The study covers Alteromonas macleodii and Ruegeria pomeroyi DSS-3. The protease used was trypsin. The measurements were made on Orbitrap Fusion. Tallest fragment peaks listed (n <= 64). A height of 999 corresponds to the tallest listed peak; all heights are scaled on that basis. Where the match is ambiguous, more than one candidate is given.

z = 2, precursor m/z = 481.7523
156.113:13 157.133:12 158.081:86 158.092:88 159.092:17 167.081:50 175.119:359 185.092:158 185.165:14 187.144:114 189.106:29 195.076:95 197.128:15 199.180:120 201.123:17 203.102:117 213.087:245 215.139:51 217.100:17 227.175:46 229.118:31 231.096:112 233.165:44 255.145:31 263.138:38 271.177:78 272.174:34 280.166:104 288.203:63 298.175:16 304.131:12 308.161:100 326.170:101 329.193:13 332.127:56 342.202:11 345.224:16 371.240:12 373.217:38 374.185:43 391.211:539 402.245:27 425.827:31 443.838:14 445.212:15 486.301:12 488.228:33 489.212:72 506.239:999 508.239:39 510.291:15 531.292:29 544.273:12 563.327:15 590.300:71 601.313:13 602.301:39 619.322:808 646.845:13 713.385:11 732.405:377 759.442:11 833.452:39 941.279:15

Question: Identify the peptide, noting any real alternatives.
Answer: ETLLDCLR (firm, 99%)

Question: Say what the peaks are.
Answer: 158.092 = y1-NH3, 175.119 = y1, 187.144 = internal-TL-CO, 189.106 = internal-CL-CO, 197.128 = internal-TL-H2O, 199.180 = internal-LL-CO, 201.123 = internal-LD-CO, 203.102 = a2, 213.087 = b2-H2O, 215.139 = internal-TL, 217.100 = internal-CL, 227.175 = internal-LL, 229.118 = internal-LD, 231.096 = b2, 271.177 = y2-NH3, 288.203 = y2, 326.170 = b3-H2O, 332.127 = internal-LDC, 342.202 = internal-LLD, 374.185 = y3-NH3, 391.211 = y3, 445.212 = internal-LLDC, 488.228 = y4-H2O, 489.212 = y4-NH3, 506.239 = y4, 601.313 = y5-H2O, 602.301 = y5-NH3, 619.322 = y5, 732.405 = y6, 833.452 = y7

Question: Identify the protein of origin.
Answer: Xanthine dehydrogenase family protein, small subunit (SPOA0413, Q5LKG8, Ruegeria pomeroyi), residues 23 to 30.